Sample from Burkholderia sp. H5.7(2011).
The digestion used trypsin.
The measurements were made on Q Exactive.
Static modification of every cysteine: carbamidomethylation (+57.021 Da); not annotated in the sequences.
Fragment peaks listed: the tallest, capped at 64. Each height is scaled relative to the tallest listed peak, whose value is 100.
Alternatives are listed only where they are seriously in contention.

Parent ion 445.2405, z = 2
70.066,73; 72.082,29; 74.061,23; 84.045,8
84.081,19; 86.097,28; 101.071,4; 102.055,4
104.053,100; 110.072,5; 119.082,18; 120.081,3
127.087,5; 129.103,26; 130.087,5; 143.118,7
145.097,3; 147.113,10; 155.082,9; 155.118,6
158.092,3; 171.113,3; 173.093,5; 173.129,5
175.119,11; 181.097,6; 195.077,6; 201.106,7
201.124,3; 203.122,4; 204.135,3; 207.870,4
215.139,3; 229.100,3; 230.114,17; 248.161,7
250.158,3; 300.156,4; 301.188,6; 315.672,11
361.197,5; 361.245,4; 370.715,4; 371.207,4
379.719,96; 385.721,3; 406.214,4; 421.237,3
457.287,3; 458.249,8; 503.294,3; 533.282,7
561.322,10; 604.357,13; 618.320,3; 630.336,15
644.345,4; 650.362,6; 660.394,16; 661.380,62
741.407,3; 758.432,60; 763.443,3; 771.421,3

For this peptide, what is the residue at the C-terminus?
K, that is, lysine.

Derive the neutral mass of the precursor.
888.466 Da, from (m/z − 1.00728) × 2.

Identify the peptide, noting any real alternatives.
MPGFRPGK
Match confidence: 0.99

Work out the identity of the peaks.
104.053 [imm M]; 379.719 [y7++]; 70.066 [imm P]; 661.380 [y6]; 758.432 [y7]; 129.103 [y1-H2O]; 84.081 [imm K-NH3]; 604.357 [y5]; 147.113 [y1]; 155.082 [PG internal]; 458.249 [PGFR internal]; 201.106 [a2]; 301.188 [y3]; 127.087 [PG-CO internal]; 361.197 [GFR internal]; 130.087 [y1-NH3]; 371.207 [y7-NH3++]; 204.135 [y2]; 229.100 [b2]; 120.081 [imm F]; 741.407 [y7-NH3]; 457.287 [y4]

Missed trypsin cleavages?
Count: 0.

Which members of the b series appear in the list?
b2.

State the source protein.
Trigger factor (tig, A0AAE8T1F5, Burkholderia cepacia), residues 41 to 48; number of other genes with the same peptide: 1.